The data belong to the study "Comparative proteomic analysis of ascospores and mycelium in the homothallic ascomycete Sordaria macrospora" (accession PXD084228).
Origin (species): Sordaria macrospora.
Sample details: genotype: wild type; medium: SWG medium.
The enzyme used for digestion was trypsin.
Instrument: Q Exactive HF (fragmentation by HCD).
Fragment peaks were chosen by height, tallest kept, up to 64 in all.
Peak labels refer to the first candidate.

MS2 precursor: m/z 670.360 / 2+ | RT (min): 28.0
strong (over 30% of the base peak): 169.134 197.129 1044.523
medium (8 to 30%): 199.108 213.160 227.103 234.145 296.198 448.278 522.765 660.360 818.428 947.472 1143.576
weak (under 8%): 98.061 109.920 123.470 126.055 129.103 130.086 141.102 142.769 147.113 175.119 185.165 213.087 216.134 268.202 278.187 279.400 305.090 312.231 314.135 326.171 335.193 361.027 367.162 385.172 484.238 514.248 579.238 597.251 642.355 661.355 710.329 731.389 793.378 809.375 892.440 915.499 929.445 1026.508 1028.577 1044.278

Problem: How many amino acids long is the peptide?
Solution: 13 residues long.

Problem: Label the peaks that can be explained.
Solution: 129.103 = y1-H2O, 130.086 = y1-NH3, 147.113 = y1, 169.134 = a2, 197.129 = b2, 199.108 = internal-PE-CO, 213.087 = internal-PD, 216.134 = y2-H2O, 227.103 = internal-PE, 234.145 = y2, 268.202 = a3, 278.187 = b3-H2O, 296.198 = b3, 314.135 = internal-PES, 326.171 = internal-VPE, 335.193 = y3, 385.172 = internal-PESA, 448.278 = y4, 514.248 = y10-NH3²⁺, 522.765 = y10²⁺, 597.251 = internal-PESAPD, 642.355 = y6-H2O, 660.360 = y6, 661.355 = precursor-H2O²⁺, 731.389 = y7, 818.428 = y8, 892.440 = b9, 947.472 = y9, 1026.508 = y10-H2O, 1044.523 = y10

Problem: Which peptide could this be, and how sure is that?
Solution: VPVPESAPDITSK
Probability: 0.99
Close rivals: none

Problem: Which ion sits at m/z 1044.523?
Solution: The signal at m/z 1044.523 corresponds to y10, namely the last 10 residues (PESAPDITSK), charge 1+.

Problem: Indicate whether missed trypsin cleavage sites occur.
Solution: Missed cleavages: none.